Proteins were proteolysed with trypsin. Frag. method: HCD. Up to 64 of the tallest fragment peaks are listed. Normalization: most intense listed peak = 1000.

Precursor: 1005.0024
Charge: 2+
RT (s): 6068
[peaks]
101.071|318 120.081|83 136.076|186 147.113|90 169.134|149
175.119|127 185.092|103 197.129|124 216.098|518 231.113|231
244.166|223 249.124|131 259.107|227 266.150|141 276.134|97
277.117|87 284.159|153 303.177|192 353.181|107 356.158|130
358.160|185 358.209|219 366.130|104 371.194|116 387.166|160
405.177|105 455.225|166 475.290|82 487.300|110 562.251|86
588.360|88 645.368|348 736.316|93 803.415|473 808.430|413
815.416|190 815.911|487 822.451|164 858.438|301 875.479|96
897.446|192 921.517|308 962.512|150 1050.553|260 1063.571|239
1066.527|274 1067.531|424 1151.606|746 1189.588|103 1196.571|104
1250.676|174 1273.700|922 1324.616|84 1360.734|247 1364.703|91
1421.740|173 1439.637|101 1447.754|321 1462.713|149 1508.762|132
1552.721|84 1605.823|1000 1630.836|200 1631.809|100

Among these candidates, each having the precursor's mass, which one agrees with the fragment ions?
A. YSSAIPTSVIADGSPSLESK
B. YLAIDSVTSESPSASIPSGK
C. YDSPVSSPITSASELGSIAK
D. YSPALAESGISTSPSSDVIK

Pick C, YDSPVSSPITSASELGSIAK.

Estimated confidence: near certain
Peak labels:
  1273.700 y_13
  1447.754 y_15
  1360.734 y_14
  1063.571 y_11
  136.076 imm. Y
  822.451 y_17²⁺
  284.159 int SPV
  962.512 y_10
  266.150 int SPV-H2O
  371.194 int SPVS
  366.130 b_3
  875.479 y_9
  736.316 b_7
  147.113 y_1
  588.360 y_6
  562.251 b_5
  475.290 y_5